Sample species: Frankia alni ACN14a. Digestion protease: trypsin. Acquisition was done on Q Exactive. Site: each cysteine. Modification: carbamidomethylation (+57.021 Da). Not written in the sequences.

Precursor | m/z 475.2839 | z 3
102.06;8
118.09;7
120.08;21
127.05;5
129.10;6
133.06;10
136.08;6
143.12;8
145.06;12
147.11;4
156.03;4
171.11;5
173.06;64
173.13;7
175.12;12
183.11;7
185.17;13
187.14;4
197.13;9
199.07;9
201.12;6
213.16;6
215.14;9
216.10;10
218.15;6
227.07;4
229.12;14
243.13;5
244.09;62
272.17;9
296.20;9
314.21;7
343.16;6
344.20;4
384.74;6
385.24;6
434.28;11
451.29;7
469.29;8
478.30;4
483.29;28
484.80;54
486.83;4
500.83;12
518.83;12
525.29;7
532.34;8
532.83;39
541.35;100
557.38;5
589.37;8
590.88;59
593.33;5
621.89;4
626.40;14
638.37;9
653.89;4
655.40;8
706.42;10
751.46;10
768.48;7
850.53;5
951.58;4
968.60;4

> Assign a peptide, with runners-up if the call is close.
#1 DGAVLTVILNRPR, 0.99

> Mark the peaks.
175.12,y1
272.17,y2
655.40,y5
768.48,y6
384.74,y6^2+
434.28,y7^2+
968.60,y8
484.80,y8^2+
541.35,y9^2+
590.88,y10^2+
626.40,y11^2+
173.06,b2
244.09,b3
343.16,b4
525.29,y4-NH3
638.37,y5-NH3
751.46,y6-NH3
850.53,y7-NH3
951.58,y8-NH3
532.34,y9-H2O^2+
145.06,a2
216.10,a3
143.12,internal AV-CO
171.11,internal AV
173.13,internal TV-CO
183.11,internal TV-H2O
185.17,internal VL-CO
187.14,internal LT-CO
197.13,internal LT-H2O
201.12,internal TV
213.16,internal VL
215.14,internal LT
296.20,internal VLT-H2O
314.21,internal VLT